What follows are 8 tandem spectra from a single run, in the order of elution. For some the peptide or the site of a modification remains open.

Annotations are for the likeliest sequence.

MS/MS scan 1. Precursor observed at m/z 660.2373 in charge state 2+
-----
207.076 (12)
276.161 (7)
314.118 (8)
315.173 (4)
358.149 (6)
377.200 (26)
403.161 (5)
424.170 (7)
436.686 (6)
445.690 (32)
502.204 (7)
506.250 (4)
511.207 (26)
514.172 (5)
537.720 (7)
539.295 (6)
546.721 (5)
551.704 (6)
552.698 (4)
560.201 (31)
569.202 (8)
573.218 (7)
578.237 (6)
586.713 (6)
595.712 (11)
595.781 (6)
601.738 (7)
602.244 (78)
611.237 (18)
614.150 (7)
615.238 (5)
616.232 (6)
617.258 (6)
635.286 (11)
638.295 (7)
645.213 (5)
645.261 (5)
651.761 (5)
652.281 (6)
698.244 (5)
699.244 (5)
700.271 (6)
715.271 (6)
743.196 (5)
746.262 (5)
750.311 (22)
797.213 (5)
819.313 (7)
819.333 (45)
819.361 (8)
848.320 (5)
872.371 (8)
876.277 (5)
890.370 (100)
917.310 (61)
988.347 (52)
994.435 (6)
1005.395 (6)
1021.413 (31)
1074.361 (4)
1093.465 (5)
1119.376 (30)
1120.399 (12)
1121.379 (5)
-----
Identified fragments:
y2	276.161
y3	377.200
y4	506.250
y5	635.286
y6	750.311
y7	917.310
y8	988.347
y9	1119.376
y9(2+)	560.201
y10(2+)	595.712
b4	403.161
y7-H3PO4	819.333
y8-H3PO4	890.370
y8-H3PO4(2+)	445.690
y9-H3PO4	1021.413
y9-H3PO4(2+)	511.207
y10-H3PO4(2+)	546.721
y10-H2O(2+)	586.713
b3-H2O	314.118
Plausible peptides:
#1 EAMAS(ph)DEETEK | almost certain
Formula: C48H79N12O27PS
Cleavages seen: 9 of 10
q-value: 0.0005
Organism: Homo sapiens
Cleavage: one end was not made by the enzyme

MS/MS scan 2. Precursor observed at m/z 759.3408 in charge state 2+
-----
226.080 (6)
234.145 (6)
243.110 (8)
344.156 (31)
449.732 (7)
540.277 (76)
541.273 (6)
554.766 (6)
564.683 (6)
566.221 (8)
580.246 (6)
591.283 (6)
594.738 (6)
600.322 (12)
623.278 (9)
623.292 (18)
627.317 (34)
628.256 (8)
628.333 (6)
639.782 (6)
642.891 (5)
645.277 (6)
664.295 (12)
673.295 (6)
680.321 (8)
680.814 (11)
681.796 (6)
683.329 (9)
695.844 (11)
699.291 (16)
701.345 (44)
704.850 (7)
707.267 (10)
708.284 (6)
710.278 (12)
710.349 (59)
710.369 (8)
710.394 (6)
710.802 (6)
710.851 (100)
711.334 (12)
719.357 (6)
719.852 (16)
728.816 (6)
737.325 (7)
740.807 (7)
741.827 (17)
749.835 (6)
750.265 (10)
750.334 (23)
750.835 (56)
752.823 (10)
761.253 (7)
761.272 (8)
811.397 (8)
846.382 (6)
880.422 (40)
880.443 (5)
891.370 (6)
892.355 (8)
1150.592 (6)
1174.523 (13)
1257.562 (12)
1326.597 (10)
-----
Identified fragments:
y2	243.110
y3	344.156
y5	540.277
y6	707.267
y8	891.370
y11(2+)	623.292
b6	627.317
b8	811.397
b11	1174.523
b13(2+)	681.796
b9-H3PO4	880.422
b12-H2O	1257.562
b13-NH3(2+)	673.295
parent-H3PO4(2+)	710.349
parent-H2O(2+)	750.334
parent-NH3(2+)	750.835
Plausible peptides:
#1 SANPTRPSS(ph)PVTSH | highly likely
Formula: C59H97N20O25P
Cleavages seen: 7 of 13
Organism: Homo sapiens
Cleavage: one end was not made by the enzyme

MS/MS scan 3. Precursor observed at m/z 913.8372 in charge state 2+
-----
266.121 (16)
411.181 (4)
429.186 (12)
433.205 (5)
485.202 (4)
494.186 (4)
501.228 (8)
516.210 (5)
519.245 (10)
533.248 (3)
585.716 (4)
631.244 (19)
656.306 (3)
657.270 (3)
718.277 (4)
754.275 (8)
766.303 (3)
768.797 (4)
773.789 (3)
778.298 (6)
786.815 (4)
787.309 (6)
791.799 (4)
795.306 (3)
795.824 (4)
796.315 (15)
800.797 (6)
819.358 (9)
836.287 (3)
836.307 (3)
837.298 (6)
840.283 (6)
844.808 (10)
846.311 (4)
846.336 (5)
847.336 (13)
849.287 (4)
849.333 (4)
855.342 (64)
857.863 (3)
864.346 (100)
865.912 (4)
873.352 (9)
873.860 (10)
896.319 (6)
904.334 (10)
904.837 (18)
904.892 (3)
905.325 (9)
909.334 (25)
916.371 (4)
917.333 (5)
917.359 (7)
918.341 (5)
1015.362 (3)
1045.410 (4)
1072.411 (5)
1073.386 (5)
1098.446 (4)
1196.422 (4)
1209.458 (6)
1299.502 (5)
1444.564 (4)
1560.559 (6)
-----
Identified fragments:
y6	754.275
y7	917.333
y12	1560.559
y13(2+)	844.808
b2	266.121
b3	429.186
b5	631.244
b7	909.334
b9	1209.458
b13(2+)	840.283
y5-H3PO4	519.245
y7-H3PO4	819.358
y11-H3PO4	1299.502
y13-H3PO4(2+)	795.824
y13-NH3(2+)	836.287
b3-H2O	411.181
parent-H3PO4(2+)	864.346
parent-H2O(2+)	904.334
int QYSD	494.186
parent-H2O(2+) 13C	904.837
y7 13C	918.341
Plausible peptides:
#1 HQYSDYDYHSS(ph)SEK isolated at M+1 | about even
#2 HQYSDYDYHS(ph)SSEK isolated at M+1 | less likely
#3 HQYSDYDYHSSS(ph)EK isolated at M+1 | less likely
Too few site-determining ions to place the modification firmly.
Organism: Homo sapiens

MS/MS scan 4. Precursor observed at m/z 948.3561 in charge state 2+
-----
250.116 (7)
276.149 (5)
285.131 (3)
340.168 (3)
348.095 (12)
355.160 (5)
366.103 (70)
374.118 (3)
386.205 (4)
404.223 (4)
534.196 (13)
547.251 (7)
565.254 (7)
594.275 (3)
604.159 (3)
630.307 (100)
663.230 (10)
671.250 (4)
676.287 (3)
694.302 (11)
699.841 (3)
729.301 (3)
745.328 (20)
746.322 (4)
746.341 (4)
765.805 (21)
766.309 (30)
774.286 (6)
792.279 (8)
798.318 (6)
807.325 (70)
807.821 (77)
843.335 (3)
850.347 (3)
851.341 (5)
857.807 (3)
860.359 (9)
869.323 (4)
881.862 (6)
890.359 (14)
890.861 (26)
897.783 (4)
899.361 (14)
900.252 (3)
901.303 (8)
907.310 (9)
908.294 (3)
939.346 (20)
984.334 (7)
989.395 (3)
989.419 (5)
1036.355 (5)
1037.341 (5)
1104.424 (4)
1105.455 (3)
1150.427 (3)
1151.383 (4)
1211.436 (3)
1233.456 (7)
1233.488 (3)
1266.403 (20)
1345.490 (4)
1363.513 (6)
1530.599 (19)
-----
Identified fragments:
y5	630.307
y6	745.328
y7	860.359
y8	989.395
y9	1104.424
y10	1233.488
y13	1530.599
y13(2+)	765.805
b3	366.103
b5	534.196
b6	663.230
b7	792.279
b8	907.310
b9	1036.355
b10	1151.383
b11	1266.403
y3-H2O	386.205
y7-NH3	843.335
y11-NH3	1345.490
y14-H3PO4(2+)	807.325
b3-H2O	348.095
b6-H3PO4	565.254
b7-H3PO4	694.302
parent-H3PO4(2+)	899.361
parent-H2O(2+)	939.346
int PEQ	355.160
int EED	374.118
int PAEEDE	671.250
y13(2+) 13C	766.309
y14-H3PO4(2+) 13C	807.821
Plausible peptides:
#1 PST(ph)PAEEDEDDPEQEK | highly likely
#2 PS(ph)TPAEEDEDDPEQEK | less likely
Too few site-determining ions to place the modification firmly.
Formula: C73H111N18O39P
Cleavages seen: 8 of 15
Organism: Homo sapiens

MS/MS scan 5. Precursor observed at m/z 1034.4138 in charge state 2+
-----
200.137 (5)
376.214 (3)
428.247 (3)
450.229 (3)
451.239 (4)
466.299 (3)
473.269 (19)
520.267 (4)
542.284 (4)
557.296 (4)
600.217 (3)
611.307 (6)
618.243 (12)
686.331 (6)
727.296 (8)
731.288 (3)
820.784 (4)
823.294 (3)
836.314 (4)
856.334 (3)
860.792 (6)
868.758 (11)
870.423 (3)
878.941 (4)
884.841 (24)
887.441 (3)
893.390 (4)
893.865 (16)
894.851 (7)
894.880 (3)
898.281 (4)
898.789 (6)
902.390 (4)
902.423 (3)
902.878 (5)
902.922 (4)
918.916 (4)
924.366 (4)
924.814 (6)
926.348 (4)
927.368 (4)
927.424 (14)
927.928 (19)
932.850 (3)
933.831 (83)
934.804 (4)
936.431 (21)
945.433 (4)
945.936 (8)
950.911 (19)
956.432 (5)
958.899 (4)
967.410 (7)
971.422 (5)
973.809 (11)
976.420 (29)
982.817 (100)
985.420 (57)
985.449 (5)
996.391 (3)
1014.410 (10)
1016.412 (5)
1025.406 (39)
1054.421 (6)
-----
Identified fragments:
y4	376.214
y5	473.269
y7	727.296
y8	856.334
y9	927.368
y10	1014.410
y16(2+)	902.390
y17(2+)	950.911
b7	926.348
b8	1054.421
b16(2+)	932.850
y6-H3PO4	542.284
y10-H2O	996.391
y16-H2O(2+)	893.390
y16-NH3(2+)	893.865
b4-H3PO4	451.239
b5-H3PO4	618.243
b8-H3PO4	956.432
parent-H3PO4(2+)	985.420
parent-H2O(2+)	1025.406
Plausible peptides:
#1 S(ph)PQRS(ph)PLQSAESS(ph)PTAGK | highly likely
#2 S(ph)PQRS(ph)PLQSAES(ph)SPTAGK | less likely
Too few site-determining ions to place the modification firmly.
Formula: C75H129N24O38P3
Cleavages seen: 10 of 17
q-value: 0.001
Organism: Homo sapiens

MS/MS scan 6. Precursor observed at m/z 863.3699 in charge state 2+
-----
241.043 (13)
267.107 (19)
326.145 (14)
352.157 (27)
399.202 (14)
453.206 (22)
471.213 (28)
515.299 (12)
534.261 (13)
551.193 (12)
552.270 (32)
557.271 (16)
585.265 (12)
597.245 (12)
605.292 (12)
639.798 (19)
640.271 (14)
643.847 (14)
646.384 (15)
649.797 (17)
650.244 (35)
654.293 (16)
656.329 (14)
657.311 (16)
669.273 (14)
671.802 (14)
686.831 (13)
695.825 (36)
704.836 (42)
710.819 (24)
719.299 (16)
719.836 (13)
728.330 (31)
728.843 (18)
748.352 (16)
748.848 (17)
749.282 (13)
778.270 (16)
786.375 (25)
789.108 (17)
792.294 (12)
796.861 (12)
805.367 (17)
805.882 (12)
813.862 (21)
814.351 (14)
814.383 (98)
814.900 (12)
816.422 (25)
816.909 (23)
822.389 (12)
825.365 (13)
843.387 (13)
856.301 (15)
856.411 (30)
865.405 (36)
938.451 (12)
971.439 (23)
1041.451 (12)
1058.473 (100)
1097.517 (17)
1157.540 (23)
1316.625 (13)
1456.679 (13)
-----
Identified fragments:
y5	557.271
y6	656.329
y8	856.411
y9	971.439
y10	1058.473
y11	1157.540
y10-NH3	1041.451
y13-NH3(2+)	649.797
y15-H3PO4(2+)	728.330
b6-H3PO4	471.213
b6-H2O	551.193
b7-H2O	650.244
b8-H3PO4	657.311
b10-H3PO4	843.387
b15-H3PO4(2+)	704.836
b16-H3PO4(2+)	748.352
parent-H3PO4(2+)	814.383
int EVHS	453.206
b16-H3PO4(2+) 13C	748.848
Plausible peptides:
#1 TAS(ph)AGTVSDAEVHSISN | more likely than not
#2 T(ph)ASAGTVSDAEVHSISN | less likely
Too few site-determining ions to place the modification firmly.
Organism: Homo sapiens

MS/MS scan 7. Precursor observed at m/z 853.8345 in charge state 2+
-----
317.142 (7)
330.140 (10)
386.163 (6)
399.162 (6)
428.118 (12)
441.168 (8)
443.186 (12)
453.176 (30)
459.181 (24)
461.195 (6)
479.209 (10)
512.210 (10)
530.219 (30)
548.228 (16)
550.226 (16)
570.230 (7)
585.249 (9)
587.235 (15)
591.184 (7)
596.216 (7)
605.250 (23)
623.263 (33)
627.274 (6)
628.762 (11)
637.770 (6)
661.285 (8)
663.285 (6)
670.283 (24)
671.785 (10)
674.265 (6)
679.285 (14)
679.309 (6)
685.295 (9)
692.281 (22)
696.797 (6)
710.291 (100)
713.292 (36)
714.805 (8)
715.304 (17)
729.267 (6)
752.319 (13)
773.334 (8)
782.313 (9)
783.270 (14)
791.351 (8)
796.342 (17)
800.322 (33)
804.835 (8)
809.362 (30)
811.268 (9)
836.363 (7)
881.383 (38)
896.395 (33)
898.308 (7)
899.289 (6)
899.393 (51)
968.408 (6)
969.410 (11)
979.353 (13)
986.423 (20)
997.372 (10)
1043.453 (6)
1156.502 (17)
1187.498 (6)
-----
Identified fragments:
y6	479.209
y8	623.263
y9	710.291
y10	809.362
y11	896.395
y13	1156.502
b6	811.268
b7	898.308
b8	997.372
y4-H2O	317.142
y6-H2O	461.195
y7-H2O	548.228
y8-H2O	605.250
y9-H2O	692.281
y10-H2O	791.351
b4-H3PO4	453.176
b5-H3PO4	550.226
b6-H3PO4	713.292
b7-H3PO4	800.322
b8-H3PO4	899.393
b8-H2O	979.353
b9-H3PO4	986.423
b10-H3PO4	1043.453
b12-H3PO4	1187.498
a6	783.270
int YS(ph)P	428.118
int YYS(ph)P	591.184
Plausible peptides:
#1 GYYS(ph)PYSVSGSGSTAGS | highly likely
Formula: C70H100N17O31P
Cleavages seen: 6 of 16
Organism: Homo sapiens
Cleavage: one end was not made by the enzyme

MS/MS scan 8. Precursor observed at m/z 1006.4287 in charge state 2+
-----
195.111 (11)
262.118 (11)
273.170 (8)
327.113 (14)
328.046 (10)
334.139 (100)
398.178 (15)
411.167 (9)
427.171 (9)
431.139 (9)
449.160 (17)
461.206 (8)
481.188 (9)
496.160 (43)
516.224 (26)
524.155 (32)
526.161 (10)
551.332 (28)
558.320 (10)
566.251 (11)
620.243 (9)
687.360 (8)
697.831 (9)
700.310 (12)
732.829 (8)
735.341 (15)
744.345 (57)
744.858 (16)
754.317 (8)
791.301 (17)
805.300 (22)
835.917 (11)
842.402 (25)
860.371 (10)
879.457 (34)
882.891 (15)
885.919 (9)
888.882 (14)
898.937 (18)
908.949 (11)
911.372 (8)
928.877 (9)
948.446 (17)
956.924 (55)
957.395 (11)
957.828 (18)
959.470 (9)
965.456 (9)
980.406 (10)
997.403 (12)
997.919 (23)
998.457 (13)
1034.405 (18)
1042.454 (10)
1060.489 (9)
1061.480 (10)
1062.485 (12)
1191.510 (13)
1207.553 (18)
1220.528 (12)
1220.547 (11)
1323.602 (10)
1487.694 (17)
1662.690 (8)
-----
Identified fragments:
y5	551.332
y9	879.457
y12	1220.528
y15	1487.694
y15(2+)	744.345
y17(2+)	842.402
b4	524.155
b7	791.301
y15-H2O(2+)	735.341
b3-H3PO4	327.113
b10-H3PO4	1034.405
a4	496.160
parent-H3PO4(2+)	956.924
parent-NH3(2+)	997.403
Plausible peptides:
#1 C(cam)S(ph)PVPGLSSS(ph)PSGSPLHGK isolated at M+1 | less likely
#2 C(cam)S(ph)PVPGLSS(ph)SPSGSPLHGK isolated at M+1 | less likely
#3 C(cam)S(ph)PVPGLS(ph)SSPSGSPLHGK isolated at M+1 | less likely
Too few site-determining ions to place the modification firmly.

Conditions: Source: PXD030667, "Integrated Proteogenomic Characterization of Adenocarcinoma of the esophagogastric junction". Sample from Homo sapiens. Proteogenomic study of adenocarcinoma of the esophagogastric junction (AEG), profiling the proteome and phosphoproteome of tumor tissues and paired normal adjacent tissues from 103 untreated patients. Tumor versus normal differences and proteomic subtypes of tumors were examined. Digestion protease: trypsin. MS used: autoflex.